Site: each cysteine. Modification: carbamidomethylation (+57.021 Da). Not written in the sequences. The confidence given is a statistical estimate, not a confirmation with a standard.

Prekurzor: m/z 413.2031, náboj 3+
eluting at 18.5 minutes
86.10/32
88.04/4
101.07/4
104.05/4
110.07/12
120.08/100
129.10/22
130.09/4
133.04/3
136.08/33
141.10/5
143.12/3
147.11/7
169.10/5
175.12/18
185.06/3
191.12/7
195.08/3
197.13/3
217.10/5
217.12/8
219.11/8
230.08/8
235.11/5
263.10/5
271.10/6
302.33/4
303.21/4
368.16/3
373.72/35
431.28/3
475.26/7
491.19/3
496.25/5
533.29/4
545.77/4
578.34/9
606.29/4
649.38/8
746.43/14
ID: FDNDPAFQKR [99%]
Modifications: none | Chemical formula: C55H80N16O17 | Monoisotopic mass: 1236.5887 Da | Precursor mass error: -1.0 ppm | Cleavages seen: 8 of 9 | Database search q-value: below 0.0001 | Measured neutral mass: 1236.587 Da
What each peak is: 88.04 immonium D | 101.07 immonium Q | 120.08 immonium F | 141.10 int. PA-CO | 169.10 int. PA | 175.12 y1 | 191.12 int. AF-CO | 219.11 int. AF | 230.08 int. DN | 235.11 a2 | 263.10 b2 | 303.21 y2 | 373.72 y6++ | 431.28 y3 | 545.77 y9++ | 578.34 y4 | 649.38 y5 | 746.43 y6

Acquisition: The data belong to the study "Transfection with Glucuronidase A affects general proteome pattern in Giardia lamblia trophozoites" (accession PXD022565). The sample derives from Giardia duodenalis assemblage B. Conditions of this sample: strain: WBC6; material: trophozoites; genotype: wild type (untransfected); medium: modified TYI-S-33. Proteolytic enzyme: trypsin. MS instrument: Q Exactive HF | fragmentation: HCD.